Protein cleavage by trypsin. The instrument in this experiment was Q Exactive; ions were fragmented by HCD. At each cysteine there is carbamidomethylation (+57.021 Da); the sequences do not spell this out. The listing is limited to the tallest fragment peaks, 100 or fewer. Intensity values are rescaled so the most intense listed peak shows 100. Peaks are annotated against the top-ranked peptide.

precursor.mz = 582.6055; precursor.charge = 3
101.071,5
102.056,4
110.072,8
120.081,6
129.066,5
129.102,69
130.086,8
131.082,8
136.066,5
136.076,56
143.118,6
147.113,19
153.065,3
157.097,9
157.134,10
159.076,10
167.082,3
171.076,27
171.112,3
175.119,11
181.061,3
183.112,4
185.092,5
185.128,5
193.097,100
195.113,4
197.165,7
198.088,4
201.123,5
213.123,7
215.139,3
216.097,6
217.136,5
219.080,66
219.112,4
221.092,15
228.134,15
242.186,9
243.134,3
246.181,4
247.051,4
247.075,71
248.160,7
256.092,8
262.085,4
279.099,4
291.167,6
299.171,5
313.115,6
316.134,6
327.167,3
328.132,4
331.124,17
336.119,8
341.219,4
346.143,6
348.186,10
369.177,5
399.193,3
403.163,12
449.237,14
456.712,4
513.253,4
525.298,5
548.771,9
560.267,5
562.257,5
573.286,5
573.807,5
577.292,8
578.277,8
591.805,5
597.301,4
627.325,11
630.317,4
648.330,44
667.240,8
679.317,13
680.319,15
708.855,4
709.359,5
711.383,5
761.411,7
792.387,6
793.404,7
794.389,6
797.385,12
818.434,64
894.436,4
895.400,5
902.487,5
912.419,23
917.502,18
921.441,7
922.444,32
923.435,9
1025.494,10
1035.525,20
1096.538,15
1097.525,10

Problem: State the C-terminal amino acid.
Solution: Lysine [K].

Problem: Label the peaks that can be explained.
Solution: [(147.113, "y1 +K"), (246.181, "y2 +V"), (797.385, "y7"), (399.193, "y7 2+"), (912.419, "y8 +D"), (456.712, "y8 2+"), (1025.494, "y9 +I"), (513.253, "y9 2+"), (1096.538, "y10 +A"), (548.771, "y10 2+"), (221.092, "b2 +GY"), (336.119, "b3 +D"), (129.102, "y1-H2O"), (130.086, "y1-NH3"), (895.400, "y8-NH3"), (193.097, "a2"), (198.088, "int SAG-H2O"), (216.097, "int SAG"), (228.134, "int AGV"), (299.171, "int AGVA"), (331.124, "int DSAG"), (341.219, "int GVAI"), (102.056, "immonium E"), (110.072, "immonium H"), (136.076, "immonium Y")]

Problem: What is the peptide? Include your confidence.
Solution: GYDSAGVAIDGNNHEVK (confidence 99%)
Likely also present: DMVGIAQTGSGK [z=2] - b2 247.075, y3 291.167, b3 346.143, y4 348.186, b4 403.163, y5 449.237, y6 577.292, y7 648.330, y8 761.411, y9 818.434, y10 917.502